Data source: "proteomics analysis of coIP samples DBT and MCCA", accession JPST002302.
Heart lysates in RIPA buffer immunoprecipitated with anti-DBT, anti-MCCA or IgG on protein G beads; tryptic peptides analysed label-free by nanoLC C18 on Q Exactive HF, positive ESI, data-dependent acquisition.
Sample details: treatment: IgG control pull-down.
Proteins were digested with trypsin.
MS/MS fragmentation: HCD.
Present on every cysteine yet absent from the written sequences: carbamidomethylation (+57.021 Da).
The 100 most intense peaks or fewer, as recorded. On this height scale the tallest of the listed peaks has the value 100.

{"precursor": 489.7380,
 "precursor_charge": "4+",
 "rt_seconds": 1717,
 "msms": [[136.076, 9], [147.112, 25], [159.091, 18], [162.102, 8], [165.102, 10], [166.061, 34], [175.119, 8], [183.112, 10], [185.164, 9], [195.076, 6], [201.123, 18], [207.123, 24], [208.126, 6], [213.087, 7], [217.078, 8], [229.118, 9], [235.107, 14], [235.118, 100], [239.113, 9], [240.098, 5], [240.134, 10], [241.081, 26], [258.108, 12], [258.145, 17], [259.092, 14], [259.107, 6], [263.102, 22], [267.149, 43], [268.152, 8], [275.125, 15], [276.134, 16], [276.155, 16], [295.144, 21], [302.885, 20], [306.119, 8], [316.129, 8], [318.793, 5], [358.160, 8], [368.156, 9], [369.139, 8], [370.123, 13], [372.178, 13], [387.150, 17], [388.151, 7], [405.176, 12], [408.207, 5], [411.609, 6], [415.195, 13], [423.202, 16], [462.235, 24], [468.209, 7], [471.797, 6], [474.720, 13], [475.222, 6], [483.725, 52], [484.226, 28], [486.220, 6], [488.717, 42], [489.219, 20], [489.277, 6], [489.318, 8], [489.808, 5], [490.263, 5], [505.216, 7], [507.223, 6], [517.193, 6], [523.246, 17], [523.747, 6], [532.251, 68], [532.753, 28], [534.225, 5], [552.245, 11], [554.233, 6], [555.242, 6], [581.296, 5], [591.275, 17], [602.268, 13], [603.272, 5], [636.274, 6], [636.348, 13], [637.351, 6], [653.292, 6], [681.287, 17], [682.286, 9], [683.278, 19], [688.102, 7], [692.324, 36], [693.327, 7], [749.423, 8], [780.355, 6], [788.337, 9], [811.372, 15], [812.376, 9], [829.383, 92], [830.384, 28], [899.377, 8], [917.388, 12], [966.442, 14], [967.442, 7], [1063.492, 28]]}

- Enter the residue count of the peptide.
  15 amino acid residues.

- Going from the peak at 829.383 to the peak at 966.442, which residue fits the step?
  The difference is 137.059, which corresponds to histidine (H), residue mass 137.059.

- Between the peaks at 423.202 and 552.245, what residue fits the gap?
  A gap of 129.043 fits glutamate (E), residue mass 129.043.

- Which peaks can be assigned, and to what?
  - 147.112: y1 +K
- 276.155: y2 +E
- 462.235: y3 +W
- 591.275: y4 +E
- 692.324: y5 +T
- 829.383: y6 +H
- 415.195: y6++
- 966.442: y7 +H
- 483.725: y7++
- 1063.492: y8 +P
- 532.251: y8++
- 295.144: b2 +FF
- 423.202: b3 +Q
- 552.245: b4 +E
- 681.287: b5 +E
- 780.355: b6 +V
- 258.145: y2-H2O
- 811.372: y6-H2O
- 474.720: y7-H2O++
- 523.246: y8-H2O++
- 267.149: a2
- 653.292: a5
- 201.123: internal EV-CO
- 207.123: internal PH-CO
- 229.118: internal EV
- 235.118: internal PH
- 239.113: internal HT
- 240.098: internal QE-H2O
- 241.081: internal EE-H2O
- 258.108: internal QE
- 259.092: internal EE
- 275.125: internal HH
- 276.134: internal FQ
- 316.129: internal EW
- 358.160: internal EEV
- 368.156: internal HTE
- 369.139: internal QEE-H2O
- 372.178: internal PHH
- 387.150: internal QEE
- 405.176: internal FQE
- 486.220: internal QEEV
- 505.216: internal HHTE
- 554.233: internal HTEW
- 602.268: internal PHHTE
- 159.091: immonium W
- 208.126: internal PH-CO iso1
- 268.152: a2 iso1
- 388.151: internal QEE iso1
- 475.222: y7-H2O++ iso1
- 484.226: y7++ iso1
- 523.747: y8-H2O++ iso1
- 532.753: y8++ iso1
- 603.272: internal PHHTE iso1
- 682.286: b5 iso1
- 693.327: y5 iso1
- 812.376: y6-H2O iso1
- 830.384: y6 iso1
- 967.442: y7 iso1

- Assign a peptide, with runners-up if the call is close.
  #1 FFQEEVIPHHTEWEK, 0.99